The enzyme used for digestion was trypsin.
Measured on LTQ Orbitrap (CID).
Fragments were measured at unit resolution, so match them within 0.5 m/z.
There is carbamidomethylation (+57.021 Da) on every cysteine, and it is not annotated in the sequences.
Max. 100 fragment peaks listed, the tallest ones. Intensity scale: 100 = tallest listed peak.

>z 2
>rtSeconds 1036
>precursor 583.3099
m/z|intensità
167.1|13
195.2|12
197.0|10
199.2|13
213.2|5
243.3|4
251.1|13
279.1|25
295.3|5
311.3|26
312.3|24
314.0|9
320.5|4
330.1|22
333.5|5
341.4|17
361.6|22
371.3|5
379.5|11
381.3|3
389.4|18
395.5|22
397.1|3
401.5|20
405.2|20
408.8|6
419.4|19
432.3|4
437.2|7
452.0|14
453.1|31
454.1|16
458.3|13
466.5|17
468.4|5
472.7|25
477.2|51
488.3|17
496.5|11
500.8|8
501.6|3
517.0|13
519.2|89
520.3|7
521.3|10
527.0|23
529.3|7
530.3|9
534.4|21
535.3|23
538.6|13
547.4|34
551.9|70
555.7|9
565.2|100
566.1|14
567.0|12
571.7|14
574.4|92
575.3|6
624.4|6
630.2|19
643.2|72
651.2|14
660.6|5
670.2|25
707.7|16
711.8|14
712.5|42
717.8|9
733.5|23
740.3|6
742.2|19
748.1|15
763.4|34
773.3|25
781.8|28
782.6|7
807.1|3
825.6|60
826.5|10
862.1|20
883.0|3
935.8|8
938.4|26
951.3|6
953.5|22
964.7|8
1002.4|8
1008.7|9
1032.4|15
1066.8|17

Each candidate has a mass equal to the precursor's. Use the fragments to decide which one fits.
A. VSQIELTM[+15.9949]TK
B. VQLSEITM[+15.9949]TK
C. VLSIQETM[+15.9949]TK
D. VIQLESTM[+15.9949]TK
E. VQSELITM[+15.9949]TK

Option D. Count of matched b and y ions: 4 for A, 7 for B, 7 for C, 11 for D and 6 for E.

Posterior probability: 95%
Ions assigned:
574.4 → parent-H2O++
825.6 → y_7+
477.2 → y_8++
712.5 → y_6+
953.5 → y_8+
341.4 → b_3+
195.2 → b_2-H2O+
496.5 → y_4+
826.5 → y_7+ M+1
437.2 → b_4-NH3+
213.2 → b_2+